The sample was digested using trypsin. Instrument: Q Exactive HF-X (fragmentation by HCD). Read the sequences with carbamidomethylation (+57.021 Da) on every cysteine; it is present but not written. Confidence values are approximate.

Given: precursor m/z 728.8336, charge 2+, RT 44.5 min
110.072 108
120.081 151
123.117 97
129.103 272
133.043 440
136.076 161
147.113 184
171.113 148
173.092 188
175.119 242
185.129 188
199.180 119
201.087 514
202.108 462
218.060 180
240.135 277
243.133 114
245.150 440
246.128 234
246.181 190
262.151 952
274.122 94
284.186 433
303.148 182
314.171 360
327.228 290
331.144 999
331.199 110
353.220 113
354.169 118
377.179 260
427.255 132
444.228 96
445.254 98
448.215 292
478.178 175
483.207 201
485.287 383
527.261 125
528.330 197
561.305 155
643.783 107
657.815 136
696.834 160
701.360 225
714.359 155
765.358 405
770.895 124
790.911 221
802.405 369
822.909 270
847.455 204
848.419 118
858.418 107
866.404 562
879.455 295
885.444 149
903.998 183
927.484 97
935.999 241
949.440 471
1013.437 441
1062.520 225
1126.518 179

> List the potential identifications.
- IGCLM[Oxidation]TGM[Oxidation]IADSR	99%

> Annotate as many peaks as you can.
m/z 133.04: imm(C(cam))
m/z 171.11: b2
m/z 175.12: y1
m/z 262.15: y2
m/z 303.15: a3
m/z 331.14: b3
m/z 377.18: y3
m/z 444.23: b4
m/z 448.22: y4
m/z 478.18: GCLM[Oxidation] internal
m/z 527.26: b5-64
m/z 561.31: y5
m/z 643.78: y11^2
m/z 696.83: precursor-64^2
m/z 701.36: y7-64
m/z 765.36: y7
m/z 802.41: y8-64
m/z 866.40: y8
m/z 949.44: y9-64
m/z 1013.44: y9
m/z 1062.52: y10-64
m/z 1126.52: y10